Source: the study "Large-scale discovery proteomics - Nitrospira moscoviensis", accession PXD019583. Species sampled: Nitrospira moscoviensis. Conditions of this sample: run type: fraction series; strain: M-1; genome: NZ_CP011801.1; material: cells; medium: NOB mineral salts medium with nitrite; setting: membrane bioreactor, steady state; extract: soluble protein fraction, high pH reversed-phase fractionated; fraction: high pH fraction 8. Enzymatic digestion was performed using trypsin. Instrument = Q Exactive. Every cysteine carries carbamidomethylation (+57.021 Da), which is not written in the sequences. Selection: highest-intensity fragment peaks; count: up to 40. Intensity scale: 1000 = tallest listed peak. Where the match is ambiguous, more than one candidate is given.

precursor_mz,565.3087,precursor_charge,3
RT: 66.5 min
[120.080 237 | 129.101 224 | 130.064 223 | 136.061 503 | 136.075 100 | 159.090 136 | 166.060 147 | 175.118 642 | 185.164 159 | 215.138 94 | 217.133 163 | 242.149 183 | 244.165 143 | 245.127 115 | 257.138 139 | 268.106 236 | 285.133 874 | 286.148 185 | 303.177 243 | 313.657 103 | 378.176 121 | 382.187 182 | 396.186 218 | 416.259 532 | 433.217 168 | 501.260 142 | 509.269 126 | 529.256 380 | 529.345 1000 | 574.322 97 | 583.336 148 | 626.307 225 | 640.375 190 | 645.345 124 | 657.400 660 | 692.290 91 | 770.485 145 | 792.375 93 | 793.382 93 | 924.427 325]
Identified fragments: 175.12 y1 +R, 303.18 y2 +Q, 416.26 y3 +I, 529.35 y4 +L, 657.40 y5 +Q, 770.49 y6 +L, 583.34 y10++, 285.13 b2 +FH, 382.19 b3 +P, 529.26 b4 +F, 626.31 b5 +P, 313.66 b5++, 924.43 b8 +PSN, 286.15 y2-NH3, 640.38 y5-NH3, 792.38 b7-H2O, 257.14 a2, 501.26 a4, 217.13 int(PF-CO), 242.15 int(LQ), 245.13 int(PF), 396.19 int(PPSN), 509.27 int(PPSNL), 120.08 imm(F), 793.38 b7-H2O 13C
Call: FHPFPPSNLQLIQR
Confidence: 99%
Other possibilities: n/a
Monoisotopic mass: 1692.9100 Da | Error: -3.4 ppm | Share of listed intensity explained: 74% | Backbone bonds with an ion: 10 of 13 | Organism: Nitrospira moscoviensis | Residues whose order the peaks leave open: F1-H2, P6-N8